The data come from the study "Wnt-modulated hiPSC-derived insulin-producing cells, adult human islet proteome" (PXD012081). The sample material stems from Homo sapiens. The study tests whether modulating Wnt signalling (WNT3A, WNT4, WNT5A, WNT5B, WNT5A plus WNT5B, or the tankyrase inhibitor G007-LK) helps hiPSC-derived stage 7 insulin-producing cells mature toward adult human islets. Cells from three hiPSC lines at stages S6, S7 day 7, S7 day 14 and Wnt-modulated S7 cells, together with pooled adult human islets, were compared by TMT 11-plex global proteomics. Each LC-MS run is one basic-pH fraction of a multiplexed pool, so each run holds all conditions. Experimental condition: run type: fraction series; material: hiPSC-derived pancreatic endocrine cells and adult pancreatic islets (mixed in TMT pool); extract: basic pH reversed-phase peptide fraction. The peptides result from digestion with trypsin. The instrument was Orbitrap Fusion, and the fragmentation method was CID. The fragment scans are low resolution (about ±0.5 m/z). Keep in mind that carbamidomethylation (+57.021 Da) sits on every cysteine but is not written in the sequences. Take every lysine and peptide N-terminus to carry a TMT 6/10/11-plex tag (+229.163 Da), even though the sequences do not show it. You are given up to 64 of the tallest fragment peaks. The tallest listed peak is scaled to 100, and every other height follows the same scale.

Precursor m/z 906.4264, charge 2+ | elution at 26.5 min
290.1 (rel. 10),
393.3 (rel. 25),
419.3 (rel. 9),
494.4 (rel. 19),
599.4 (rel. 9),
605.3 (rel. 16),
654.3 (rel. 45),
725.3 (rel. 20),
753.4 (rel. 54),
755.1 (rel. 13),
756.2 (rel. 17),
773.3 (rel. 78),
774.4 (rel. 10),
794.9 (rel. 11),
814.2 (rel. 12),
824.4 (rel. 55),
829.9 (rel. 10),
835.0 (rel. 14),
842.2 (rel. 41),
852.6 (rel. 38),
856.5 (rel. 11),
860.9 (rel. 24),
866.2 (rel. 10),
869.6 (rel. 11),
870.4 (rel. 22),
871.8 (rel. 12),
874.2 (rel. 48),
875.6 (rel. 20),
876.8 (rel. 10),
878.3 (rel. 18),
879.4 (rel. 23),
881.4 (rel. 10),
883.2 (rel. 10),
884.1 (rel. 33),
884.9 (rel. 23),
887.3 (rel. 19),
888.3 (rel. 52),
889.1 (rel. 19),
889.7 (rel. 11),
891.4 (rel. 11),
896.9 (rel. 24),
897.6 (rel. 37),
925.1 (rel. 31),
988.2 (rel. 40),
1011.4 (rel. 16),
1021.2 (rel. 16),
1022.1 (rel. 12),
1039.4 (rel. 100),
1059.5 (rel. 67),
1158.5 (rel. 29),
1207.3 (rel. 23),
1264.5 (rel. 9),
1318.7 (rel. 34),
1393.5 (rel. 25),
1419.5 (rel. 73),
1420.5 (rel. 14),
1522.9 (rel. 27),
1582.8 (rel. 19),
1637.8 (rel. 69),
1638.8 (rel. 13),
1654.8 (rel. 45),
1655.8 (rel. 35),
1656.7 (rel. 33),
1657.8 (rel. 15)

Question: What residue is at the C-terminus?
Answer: Arginine, symbol R.

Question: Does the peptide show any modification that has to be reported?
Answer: No, there is none to report.

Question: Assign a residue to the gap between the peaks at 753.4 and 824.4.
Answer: Observed 71.0, residue mass 71.0, matched to alanine (A).

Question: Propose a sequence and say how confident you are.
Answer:
* YTCVATNPAGEEDR, probability 99%

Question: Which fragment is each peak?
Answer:
1039.4	b7
773.3	y7
1419.5	y13
1637.8	b13
1059.5	y10
824.4	b5
753.4	b4
654.3	b3
988.2	y9
897.6	prec-H2O++
1318.7	y12
925.1	b6
1158.5	y11
1522.9	b12
393.3	b1
1393.5	b11
1207.3	b9
870.4	y8-NH3
725.3	a4
494.4	b2
887.3	y8
605.3	y5
1420.5	y13 13C
1638.8	b13 13C
774.4	y7 13C
290.1	y2
419.3	y3
1264.5	b10

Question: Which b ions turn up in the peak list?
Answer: b1, b2, b3, b4, b5, b6, b7, b9, b10, b11, b12 and b13.

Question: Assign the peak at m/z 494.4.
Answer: That's b2 at m/z 494.4, in other words the first 2 residues (YT), charge 1+.

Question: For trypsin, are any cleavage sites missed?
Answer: Missed cleavages: none.

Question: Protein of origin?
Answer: Hemicentin-1 (HMCN1, Q96RW7), residues 3317 to 3330.